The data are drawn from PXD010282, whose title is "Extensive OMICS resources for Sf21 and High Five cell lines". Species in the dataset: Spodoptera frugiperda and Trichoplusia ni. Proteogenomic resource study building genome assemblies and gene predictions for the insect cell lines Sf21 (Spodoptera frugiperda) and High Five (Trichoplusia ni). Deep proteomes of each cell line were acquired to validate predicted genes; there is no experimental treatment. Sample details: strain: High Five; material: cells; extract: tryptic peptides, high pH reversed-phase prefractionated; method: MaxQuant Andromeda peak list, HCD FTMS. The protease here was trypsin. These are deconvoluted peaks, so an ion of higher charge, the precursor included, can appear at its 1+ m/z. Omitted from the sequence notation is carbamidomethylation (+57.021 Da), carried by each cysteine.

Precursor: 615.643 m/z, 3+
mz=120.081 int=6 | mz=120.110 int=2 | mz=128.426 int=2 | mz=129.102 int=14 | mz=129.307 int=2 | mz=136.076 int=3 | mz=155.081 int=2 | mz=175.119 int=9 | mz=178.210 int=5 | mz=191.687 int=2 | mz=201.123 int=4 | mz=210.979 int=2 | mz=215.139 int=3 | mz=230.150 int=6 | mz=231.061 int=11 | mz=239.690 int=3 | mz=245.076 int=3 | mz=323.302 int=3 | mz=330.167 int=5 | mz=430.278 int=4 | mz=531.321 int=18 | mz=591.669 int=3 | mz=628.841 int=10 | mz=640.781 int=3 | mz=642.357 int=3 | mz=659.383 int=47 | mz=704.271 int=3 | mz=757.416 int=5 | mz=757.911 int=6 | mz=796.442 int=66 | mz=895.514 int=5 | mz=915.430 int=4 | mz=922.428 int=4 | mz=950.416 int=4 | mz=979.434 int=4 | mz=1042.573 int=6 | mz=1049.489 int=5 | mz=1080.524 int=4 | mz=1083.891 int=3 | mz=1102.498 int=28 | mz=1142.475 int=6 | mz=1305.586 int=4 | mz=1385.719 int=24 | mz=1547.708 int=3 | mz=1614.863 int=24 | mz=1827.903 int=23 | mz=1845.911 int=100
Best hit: N(+0.98)DTKEDVFVHQTAIAR 98%
Monoisotopic mass: 1843.9064 Da | Explained intensity: 52% | Backbone bonds with an ion: 12 of 15 | Neutral mass: 1843.907 Da | Residues whose order the peaks leave open: N1-D2, A13-A15
Labelled peaks: F immonium at 120.08, y1 at 175.12, int(TK) at 230.15, b2 at 231.06, int(ED) at 245.08, y4 at 430.28, y5 at 531.32, y11 2+ at 628.84, y6-NH3 at 642.36, y6 at 659.38, b6 at 704.27, y13 2+ at 757.42, y13 2+ M+1 at 757.91, y7 at 796.44, y8 at 895.51, b8 at 950.42, y9 at 1042.57, b9 at 1049.49, y12 at 1385.72, y14 at 1614.86